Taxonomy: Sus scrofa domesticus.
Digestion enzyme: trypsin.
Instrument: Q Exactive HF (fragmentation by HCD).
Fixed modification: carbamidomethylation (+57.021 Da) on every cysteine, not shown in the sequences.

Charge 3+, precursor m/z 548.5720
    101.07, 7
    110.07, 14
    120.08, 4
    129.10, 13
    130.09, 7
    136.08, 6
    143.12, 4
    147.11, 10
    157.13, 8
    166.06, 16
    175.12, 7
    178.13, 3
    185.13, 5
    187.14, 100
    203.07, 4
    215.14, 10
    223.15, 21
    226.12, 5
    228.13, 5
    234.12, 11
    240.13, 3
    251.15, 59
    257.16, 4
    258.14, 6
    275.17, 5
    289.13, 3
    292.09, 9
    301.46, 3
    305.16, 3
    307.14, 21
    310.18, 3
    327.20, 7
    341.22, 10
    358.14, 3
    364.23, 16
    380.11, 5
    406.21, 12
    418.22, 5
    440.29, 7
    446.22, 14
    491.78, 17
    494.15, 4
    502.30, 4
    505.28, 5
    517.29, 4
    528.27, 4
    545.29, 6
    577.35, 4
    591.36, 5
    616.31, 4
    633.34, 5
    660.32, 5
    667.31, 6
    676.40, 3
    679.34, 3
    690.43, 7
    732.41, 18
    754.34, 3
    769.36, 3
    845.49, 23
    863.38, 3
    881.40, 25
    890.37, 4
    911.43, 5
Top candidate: RSMAVDDDSPEMYK
Posterior probability: 90%
Not ruled out: none close
Modifications: none | Elemental formula: C67H106N18O26S2 | Calculated mass: 1642.6967 Da | Precursor error: -1.5 ppm | Backbone bonds with an ion: 7 of 13 | Stretches of unproven order: R1-A4, P10-M12
Peaks accounted for: 147.11 (y1); 310.18 (y2); 667.31 (y5); 754.34 (y6); 446.22 (b4); 545.29 (b5); 660.32 (b6); 890.37 (b8); 129.10 (y1-H2O); 130.09 (y1-NH3); 418.22 (a4); 517.29 (a5); 136.08 (Imm-Y)